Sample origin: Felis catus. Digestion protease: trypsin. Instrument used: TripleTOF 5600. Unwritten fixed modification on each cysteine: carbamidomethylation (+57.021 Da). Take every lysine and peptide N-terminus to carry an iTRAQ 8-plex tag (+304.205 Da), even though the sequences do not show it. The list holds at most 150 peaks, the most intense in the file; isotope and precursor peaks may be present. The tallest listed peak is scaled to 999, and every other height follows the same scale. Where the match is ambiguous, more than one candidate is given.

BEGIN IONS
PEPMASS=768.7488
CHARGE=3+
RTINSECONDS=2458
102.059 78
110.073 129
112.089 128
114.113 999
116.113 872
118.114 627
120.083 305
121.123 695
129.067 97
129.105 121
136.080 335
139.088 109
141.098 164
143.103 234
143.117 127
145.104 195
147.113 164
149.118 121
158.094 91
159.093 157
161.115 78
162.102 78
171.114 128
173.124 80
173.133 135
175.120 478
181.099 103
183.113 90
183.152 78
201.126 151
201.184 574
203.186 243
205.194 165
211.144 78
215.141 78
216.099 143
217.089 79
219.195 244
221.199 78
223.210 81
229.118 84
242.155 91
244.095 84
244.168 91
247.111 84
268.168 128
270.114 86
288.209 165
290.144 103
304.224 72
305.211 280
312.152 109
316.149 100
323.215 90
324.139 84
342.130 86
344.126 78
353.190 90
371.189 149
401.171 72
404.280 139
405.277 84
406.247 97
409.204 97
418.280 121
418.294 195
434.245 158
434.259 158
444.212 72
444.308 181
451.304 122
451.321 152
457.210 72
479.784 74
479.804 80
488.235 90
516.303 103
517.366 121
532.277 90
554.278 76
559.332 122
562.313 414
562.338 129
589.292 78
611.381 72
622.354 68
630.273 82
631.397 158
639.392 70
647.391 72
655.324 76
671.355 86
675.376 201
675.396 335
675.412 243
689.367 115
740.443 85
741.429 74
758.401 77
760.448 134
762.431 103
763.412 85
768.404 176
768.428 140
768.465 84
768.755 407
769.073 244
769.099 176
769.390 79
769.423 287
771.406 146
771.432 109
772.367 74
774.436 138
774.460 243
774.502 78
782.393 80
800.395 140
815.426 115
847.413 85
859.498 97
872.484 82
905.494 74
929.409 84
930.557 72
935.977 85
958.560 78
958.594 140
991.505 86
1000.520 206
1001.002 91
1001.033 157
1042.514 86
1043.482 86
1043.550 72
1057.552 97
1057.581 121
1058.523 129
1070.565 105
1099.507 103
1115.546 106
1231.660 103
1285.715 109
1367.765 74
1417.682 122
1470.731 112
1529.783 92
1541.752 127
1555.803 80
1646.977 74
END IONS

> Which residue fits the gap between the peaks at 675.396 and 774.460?
The gap comes to 99.064. The residue that fits is valine (V), residue mass 99.068.

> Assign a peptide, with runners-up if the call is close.
EQLVLATEGLEEEDRLR (prob. 0.99)

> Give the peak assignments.
mz,ion
114.113,tag reporter
116.113,tag reporter
118.114,tag reporter
158.094,y(1)-NH3
175.120,y(1)
305.211,whole tag
409.204,y(6)(2+)
434.259,b(1)
444.308,y(3)
559.332,y(4)
562.313,b(2)
647.391,a(3)
671.355,y(5)-NH3
675.396,b(3)
768.755,parent(3+)
774.460,b(4)
800.395,y(6)-NH3
815.426,y(14)(2+)
958.594,b(6)
1000.520,b(15)-NH3(2+)
1042.514,y(8)-NH3
1417.682,y(12)

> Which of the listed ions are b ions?
b1, b2, b3, b4 and b6.

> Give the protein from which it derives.
Angiotensinogen (AGT, A0ABI7XUA2), residues 77 to 93.